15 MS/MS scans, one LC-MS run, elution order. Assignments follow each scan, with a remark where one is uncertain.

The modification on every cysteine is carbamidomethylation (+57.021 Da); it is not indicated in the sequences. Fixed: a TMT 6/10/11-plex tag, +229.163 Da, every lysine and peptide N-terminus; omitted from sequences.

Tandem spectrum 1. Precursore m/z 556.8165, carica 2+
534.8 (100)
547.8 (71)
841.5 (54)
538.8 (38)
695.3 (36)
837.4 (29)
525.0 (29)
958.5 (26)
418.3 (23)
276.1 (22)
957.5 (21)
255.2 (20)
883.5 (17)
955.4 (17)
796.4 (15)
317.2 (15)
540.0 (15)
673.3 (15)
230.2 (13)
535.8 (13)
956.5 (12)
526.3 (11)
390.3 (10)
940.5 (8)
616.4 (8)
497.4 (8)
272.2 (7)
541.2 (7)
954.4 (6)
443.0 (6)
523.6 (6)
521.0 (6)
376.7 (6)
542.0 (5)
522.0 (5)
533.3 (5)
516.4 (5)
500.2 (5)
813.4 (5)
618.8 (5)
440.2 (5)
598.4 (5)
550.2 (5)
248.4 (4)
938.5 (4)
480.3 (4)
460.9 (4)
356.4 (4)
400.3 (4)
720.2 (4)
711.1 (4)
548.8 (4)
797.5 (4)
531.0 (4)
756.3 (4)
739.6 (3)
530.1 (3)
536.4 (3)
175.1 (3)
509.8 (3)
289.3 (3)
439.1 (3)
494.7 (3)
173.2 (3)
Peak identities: 175.1 y1, 255.2 y2-NH3, 272.2 y2, 317.2 b1, 390.3 a2, 400.3 b2-H2O, 418.3 b2, 440.2 y4, 480.3 y5-NH3, 547.8 parent-H2O++, 616.4 b4, 673.3 b5, 695.3 y7, 796.4 y8, 797.5 y8 isotope, 841.5 b7, 938.5 b8
Putative IDs:
  STPTGPAPR [probable]
Modifications: only the fixed ones
Explained intensity: 37%
Residues the ladder does not order: P3-T4, P6-A7

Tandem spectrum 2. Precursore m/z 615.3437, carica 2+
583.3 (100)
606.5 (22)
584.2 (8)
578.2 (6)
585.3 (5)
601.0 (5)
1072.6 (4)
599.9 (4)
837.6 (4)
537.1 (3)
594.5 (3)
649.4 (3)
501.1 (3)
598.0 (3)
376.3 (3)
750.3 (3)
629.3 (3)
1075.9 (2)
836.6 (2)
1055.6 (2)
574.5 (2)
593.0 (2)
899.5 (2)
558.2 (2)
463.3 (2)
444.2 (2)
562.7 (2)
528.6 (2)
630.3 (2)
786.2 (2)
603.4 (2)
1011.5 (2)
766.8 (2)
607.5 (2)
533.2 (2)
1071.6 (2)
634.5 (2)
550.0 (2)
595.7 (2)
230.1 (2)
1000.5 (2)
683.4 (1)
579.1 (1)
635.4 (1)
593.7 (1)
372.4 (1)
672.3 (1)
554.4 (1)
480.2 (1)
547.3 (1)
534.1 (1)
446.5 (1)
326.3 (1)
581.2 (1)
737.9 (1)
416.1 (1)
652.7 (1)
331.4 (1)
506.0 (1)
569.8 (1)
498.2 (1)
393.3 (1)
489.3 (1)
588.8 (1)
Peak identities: 501.1 b3, 558.2 b4, 583.3 y6-H2O, 584.2 y6-H2O isotope, 606.5 parent-H2O++, 629.3 b5, 899.5 y10, 1055.6 b10
Putative IDs:
  TLGGAPGGNTR [possible]

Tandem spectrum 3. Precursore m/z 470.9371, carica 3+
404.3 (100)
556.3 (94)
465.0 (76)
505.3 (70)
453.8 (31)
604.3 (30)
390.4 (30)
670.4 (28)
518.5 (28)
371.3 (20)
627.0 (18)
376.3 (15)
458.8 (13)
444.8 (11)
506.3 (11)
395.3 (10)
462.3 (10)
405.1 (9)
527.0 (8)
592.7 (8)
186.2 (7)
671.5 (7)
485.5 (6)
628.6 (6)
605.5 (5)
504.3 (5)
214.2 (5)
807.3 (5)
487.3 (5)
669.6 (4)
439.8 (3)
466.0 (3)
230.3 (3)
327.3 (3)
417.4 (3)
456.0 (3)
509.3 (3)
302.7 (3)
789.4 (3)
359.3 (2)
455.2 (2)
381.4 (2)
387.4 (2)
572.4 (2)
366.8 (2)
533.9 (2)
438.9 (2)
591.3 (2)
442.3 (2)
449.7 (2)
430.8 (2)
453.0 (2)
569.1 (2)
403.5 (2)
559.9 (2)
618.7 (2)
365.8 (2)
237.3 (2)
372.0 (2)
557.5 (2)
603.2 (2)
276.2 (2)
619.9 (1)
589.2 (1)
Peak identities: 371.3 y4++, 376.3 y1, 395.3 b5-H2O++, 404.3 b5++, 444.8 b6-H2O++, 453.8 b6++, 465.0 parent-H2O+++, 487.3 y2-H2O, 505.3 y2, 506.3 y2 isotope, 527.0 y7++, 604.3 y3, 605.5 y3 isotope, 670.4 b4, 671.5 b4 isotope, 789.4 b5-H2O, 807.3 b5
Putative IDs:
  EVPDHVEK [likely]

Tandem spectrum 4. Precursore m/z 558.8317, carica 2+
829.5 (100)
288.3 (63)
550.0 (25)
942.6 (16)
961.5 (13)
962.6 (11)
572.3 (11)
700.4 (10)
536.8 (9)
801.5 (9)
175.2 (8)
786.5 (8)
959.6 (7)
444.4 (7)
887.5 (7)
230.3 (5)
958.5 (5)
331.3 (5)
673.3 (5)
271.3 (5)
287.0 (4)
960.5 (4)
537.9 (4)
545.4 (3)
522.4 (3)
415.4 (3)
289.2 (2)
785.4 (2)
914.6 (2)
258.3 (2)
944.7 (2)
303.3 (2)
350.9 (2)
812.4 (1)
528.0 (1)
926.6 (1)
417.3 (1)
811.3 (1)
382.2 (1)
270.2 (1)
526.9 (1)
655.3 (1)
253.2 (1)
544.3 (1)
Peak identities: 175.2 y1, 271.3 y2-NH3, 288.3 y2, 331.3 b1, 417.3 y3, 444.4 b2, 545.4 y4, 550.0 parent-H2O++, 572.3 b3, 673.3 y5, 700.4 b4, 786.5 y6, 801.5 a5, 829.5 b5, 942.6 b6
Putative IDs:
  TLQQEIR [probable]
Modifications: only the fixed ones
Explained intensity: 74%
Residues the ladder does not order: none

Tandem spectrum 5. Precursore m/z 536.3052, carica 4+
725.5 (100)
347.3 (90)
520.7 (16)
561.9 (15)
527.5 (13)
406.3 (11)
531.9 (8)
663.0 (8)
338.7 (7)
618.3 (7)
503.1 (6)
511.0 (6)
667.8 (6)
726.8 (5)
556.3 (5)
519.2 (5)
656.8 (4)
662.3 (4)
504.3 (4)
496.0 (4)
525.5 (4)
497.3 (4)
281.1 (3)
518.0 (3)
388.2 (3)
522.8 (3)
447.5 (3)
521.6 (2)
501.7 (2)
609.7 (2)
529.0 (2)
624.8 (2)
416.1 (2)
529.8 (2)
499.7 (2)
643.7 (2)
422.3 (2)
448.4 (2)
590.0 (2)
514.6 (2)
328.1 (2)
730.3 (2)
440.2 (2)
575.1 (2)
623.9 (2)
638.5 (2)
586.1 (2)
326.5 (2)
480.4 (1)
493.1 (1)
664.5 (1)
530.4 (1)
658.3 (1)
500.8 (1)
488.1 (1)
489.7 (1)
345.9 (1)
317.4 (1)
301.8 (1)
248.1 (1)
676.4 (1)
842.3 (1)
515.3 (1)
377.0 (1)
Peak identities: 347.3 y6++, 511.0 y9++, 531.9 parent-H2O++++, 556.3 y5, 561.9 b5++, 667.8 b7++, 725.5 b8++
Putative IDs:
  KFCLDLVDHGARPR [probable]
Modifications: only the fixed ones
Explained intensity: 56%
Residues the ladder does not order: K1-D5, L6-V7, G10-R14

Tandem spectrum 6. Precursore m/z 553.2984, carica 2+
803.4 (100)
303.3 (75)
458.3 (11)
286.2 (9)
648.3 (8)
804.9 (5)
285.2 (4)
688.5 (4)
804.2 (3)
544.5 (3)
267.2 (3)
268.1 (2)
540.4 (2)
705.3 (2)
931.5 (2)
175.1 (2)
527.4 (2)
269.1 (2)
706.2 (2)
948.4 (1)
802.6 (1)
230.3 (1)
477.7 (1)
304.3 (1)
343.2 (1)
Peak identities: 175.1 y1, 285.2 y2-H2O, 286.2 y2-NH3, 303.3 y2, 458.3 b2, 540.4 b3-NH3, 544.5 parent-H2O++, 648.3 y5, 688.5 b4, 803.4 b5, 804.2 b5 isotope, 931.5 b6
Putative IDs:
  LDVMDQR [probable]
Modifications: only the fixed ones
Explained intensity: 90%
Residues the ladder does not order: L1-D2, V3-M4

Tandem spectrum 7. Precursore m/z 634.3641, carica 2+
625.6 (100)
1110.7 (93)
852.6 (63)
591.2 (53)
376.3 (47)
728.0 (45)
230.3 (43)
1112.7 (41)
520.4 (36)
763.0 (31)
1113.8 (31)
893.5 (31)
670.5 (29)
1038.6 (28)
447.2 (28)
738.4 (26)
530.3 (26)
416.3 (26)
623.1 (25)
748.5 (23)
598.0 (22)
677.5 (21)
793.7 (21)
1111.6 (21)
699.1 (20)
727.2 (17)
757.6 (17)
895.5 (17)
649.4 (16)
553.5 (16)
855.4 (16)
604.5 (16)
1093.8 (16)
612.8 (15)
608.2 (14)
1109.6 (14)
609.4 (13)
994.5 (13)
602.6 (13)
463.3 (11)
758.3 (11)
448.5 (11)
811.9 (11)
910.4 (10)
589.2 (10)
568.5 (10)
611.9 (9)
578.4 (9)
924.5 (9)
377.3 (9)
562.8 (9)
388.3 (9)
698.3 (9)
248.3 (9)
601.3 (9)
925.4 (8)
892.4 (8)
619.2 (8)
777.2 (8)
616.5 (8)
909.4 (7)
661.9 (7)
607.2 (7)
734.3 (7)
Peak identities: 376.3 y1, 377.3 y1 isotope, 463.3 y2 or a2, 601.3 y3-H2O, 619.2 y3, 625.6 parent-H2O++, 649.4 b4, 892.4 b6, 924.5 y6
Putative IDs:
  NM(ox)ASRSK [probable]
Modifications: oxidation on M2
Explained intensity: 16%
Residues the ladder does not order: M2-S4, R5-S6

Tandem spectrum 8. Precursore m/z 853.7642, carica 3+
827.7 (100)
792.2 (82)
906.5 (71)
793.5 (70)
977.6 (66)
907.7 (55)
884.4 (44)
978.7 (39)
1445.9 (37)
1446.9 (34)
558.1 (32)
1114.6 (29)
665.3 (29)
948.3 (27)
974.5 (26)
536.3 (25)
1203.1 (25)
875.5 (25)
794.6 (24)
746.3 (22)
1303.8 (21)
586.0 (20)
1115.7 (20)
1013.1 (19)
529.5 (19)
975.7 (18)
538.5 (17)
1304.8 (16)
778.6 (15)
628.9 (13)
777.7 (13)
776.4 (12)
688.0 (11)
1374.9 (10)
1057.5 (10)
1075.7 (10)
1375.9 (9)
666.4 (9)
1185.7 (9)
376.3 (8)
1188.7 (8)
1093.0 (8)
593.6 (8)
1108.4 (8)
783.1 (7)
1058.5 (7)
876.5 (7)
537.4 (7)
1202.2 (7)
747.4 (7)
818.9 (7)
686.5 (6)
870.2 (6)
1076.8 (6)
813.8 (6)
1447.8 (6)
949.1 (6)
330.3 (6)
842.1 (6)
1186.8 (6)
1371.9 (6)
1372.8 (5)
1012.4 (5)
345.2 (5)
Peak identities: nothing assigned
Putative IDs: no reliable match

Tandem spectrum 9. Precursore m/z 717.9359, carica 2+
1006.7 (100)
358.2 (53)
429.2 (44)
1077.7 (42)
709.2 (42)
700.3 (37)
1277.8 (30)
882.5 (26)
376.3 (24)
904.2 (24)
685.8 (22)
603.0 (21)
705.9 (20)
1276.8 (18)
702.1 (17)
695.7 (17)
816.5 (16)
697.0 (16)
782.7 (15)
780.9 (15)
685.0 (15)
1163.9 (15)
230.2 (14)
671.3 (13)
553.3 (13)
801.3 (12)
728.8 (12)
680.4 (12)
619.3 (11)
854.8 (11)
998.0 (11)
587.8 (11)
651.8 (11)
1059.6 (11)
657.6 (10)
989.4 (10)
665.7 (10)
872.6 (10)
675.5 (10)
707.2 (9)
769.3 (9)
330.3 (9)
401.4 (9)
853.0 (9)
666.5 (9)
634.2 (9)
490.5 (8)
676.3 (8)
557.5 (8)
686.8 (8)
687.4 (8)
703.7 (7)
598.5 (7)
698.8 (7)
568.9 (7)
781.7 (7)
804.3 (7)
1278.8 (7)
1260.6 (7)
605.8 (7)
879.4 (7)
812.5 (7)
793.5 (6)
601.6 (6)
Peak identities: 330.3 a1, 358.2 b1, 401.4 a2, 429.2 b2, 553.3 y5, 666.5 y6, 709.2 parent-H2O++, 769.3 b6, 882.5 b7, 1006.7 y10, 1059.6 y11-H2O, 1077.7 y11, 1260.6 b11
Putative IDs:
  QAPGSVLPALPR [probable]
Modifications: only the fixed ones
Explained intensity: 37%
Residues the ladder does not order: P3-V6, P8-P11

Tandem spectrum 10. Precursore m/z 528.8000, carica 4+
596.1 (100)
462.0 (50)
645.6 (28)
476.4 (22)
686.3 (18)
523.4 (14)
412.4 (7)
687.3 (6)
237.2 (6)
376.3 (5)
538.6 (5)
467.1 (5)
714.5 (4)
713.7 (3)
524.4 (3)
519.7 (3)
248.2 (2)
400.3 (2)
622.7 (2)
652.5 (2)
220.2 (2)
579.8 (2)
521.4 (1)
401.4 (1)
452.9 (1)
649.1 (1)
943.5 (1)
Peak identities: nothing assigned
Putative IDs: none found

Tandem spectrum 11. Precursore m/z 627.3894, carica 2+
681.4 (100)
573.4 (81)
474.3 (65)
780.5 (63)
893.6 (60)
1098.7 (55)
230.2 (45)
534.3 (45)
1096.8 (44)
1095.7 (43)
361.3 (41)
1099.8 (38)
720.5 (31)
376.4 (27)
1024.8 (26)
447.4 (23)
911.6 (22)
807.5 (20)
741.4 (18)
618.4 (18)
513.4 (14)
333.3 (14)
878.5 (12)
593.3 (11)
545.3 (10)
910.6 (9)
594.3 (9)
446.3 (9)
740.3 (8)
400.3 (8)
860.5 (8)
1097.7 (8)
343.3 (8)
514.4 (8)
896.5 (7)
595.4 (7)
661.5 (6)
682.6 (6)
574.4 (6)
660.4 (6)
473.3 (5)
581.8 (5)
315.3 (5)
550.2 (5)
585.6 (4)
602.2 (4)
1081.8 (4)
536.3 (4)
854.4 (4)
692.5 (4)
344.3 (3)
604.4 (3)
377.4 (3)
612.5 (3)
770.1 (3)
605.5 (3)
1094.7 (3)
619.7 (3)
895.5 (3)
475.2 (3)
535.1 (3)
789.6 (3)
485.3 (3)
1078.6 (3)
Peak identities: nothing assigned
Putative IDs: unknown

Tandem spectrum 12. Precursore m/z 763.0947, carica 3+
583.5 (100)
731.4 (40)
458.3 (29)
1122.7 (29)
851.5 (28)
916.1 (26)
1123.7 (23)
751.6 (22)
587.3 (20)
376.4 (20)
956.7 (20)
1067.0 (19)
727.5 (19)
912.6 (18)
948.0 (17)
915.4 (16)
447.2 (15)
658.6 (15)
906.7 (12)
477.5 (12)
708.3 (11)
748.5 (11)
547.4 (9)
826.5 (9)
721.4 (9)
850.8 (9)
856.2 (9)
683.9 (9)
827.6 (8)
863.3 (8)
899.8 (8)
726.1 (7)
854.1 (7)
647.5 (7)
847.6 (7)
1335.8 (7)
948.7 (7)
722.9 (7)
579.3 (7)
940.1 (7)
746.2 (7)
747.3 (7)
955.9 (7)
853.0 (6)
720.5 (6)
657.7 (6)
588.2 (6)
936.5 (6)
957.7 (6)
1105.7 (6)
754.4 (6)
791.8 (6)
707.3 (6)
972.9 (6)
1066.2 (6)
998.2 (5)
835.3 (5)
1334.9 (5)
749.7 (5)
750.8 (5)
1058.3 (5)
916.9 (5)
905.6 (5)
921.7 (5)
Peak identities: 458.3 b2, 477.5 b6++, 583.5 b8++, 587.3 b3, 588.2 b3 isotope, 647.5 b9++, 746.2 y12++, 847.6 y7, 851.5 y14++, 915.4 y15++, 936.5 b6-NH3, 972.9 y16++, 1122.7 y9, 1123.7 y9 isotope, 1334.9 y11
Putative IDs:
  LDEPIRPDQFPLFLTTR [confident]
Modifications: only the fixed ones
Explained intensity: 38%
Residues the ladder does not order: P4-I5, P7-D8, P11-R17

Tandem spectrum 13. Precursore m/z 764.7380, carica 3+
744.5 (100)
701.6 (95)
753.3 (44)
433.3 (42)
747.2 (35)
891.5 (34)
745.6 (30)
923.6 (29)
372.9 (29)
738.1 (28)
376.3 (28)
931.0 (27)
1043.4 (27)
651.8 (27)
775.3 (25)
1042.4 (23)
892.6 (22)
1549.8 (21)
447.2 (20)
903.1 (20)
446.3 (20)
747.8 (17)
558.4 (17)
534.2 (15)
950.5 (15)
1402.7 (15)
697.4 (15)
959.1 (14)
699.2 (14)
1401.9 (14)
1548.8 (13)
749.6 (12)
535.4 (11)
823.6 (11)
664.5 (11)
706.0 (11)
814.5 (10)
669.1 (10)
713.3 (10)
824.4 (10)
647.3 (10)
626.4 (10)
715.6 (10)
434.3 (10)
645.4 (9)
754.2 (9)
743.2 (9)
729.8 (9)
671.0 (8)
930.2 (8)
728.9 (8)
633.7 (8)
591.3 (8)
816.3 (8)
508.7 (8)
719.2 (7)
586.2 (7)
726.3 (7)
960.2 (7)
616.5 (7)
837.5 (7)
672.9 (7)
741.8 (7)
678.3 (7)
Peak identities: 372.9 y5++, 376.3 y1, 433.3 y2, 434.3 y2 isotope, 446.3 y6++, 534.2 y3, 647.3 y4, 651.8 b8++, 701.6 b9++, 706.0 y10++, 726.3 y5-H2O, 744.5 y5, 745.6 y5 isotope, 775.3 b10++, 814.5 b11-H2O++, 823.6 b11++, 891.5 y6, 892.6 y6 isotope, 959.1 b14++, 1042.4 b6, 1548.8 b10
Putative IDs:
  FFCPTCPYVFPITGK [confident]
Modifications: only the fixed ones
Explained intensity: 49%
Residues the ladder does not order: F1-T5, P7-Y8

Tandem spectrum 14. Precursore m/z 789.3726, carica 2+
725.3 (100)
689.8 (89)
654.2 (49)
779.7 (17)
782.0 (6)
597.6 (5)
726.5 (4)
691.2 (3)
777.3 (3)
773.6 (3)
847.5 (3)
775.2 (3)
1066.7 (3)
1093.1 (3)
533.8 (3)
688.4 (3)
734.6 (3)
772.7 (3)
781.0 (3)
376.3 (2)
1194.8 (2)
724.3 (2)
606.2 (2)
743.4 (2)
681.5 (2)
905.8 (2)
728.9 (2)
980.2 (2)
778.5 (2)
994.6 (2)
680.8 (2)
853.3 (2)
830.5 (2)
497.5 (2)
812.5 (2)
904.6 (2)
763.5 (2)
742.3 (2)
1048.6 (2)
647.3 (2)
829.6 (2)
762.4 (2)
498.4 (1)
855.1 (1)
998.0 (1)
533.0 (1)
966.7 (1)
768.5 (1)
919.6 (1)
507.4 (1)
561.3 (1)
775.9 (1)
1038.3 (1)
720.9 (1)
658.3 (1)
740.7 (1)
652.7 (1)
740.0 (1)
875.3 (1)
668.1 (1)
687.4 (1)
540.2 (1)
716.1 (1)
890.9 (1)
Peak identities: nothing assigned
Putative IDs: no reliable match

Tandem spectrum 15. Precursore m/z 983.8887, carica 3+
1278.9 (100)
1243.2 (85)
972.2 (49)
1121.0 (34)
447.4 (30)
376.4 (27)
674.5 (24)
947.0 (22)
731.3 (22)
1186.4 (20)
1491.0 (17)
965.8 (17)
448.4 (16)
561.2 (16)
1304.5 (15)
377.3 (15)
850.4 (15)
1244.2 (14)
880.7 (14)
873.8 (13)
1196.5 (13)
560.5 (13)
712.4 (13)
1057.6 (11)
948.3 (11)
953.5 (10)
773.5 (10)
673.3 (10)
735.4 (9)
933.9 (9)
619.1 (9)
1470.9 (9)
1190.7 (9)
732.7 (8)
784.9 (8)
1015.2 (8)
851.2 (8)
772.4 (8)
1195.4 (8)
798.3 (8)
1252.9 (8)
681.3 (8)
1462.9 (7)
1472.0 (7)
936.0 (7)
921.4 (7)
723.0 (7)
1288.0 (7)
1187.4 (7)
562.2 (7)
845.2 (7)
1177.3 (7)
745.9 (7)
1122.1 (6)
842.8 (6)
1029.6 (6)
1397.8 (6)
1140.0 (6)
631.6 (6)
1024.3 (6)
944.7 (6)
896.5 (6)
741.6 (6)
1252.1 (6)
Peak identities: nothing assigned
Putative IDs: unknown

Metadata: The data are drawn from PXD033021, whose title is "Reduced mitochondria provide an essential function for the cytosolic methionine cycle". Species: Paratrimastix pyriformis. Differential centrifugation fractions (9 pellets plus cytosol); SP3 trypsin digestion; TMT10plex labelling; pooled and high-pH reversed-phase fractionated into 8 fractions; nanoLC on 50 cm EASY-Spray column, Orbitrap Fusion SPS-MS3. Recorded for this sample: material: cells; tmt channels: differential centrifugation subcellular fractions (LOPIT). Cleaved with trypsin. Mass spectrometer Orbitrap Fusion, fragmentation CID. Expect fragment mass errors of up to 0.5 m/z.